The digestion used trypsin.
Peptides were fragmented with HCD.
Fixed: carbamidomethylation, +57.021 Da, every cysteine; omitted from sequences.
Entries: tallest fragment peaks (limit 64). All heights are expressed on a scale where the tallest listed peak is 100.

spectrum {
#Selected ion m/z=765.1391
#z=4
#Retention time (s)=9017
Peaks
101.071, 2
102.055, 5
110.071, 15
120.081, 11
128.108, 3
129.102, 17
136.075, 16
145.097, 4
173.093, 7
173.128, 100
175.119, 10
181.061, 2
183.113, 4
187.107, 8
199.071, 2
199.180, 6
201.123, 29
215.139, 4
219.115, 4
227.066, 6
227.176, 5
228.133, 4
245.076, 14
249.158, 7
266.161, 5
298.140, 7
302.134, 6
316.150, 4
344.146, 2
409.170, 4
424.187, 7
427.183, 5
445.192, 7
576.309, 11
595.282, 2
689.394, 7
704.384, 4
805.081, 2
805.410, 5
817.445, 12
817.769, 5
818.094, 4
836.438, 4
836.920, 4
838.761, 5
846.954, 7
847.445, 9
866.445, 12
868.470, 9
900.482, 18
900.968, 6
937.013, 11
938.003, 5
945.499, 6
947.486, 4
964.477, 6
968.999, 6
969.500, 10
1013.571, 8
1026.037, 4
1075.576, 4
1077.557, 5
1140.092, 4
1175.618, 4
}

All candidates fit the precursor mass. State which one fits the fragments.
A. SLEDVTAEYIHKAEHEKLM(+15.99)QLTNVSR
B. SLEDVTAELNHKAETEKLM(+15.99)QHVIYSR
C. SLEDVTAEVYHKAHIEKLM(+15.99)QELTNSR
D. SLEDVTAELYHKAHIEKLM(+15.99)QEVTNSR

Pick A, SLEDVTAEYIHKAEHEKLM(+15.99)QLTNVSR. b and y ions matched: 13 for A, 5 for B, 6 for C and 9 for D.

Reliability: 98%
Marked peaks: 101.071 (imm(Q)), 102.055 (imm(E)), 110.071 (imm(H)), 136.075 (imm(Y)), 145.097 (int(TA-CO)), 173.093 (int(TA)), 173.128 (a2), 175.119 (y1), 183.113 (b2-H2O), 187.107 (int(VS)), 201.123 (b2), 215.139 (int(LT)), 227.066 (int(ED-H2O)), 245.076 (int(ED)), 266.161 (int(HK)), 298.140 (int(DVT-H2O)), 302.134 (int(TAE)), 316.150 (int(DVT)), 344.146 (int(EDV)), 427.183 (b4-H2O), 445.192 (b4), 576.309 (y5), 689.394 (y6), 805.081 (y20+++), 805.410 (y20+++ iso1), 817.445 (y7), 836.438 (y14++), 838.761 (y21+++), 868.470 (y15-CH4SO++), 900.482 (y15++), 964.477 (y8), 968.999 (y16++), 969.500 (y16++ iso1), 1013.571 (y9-CH4SO), 1077.557 (y9)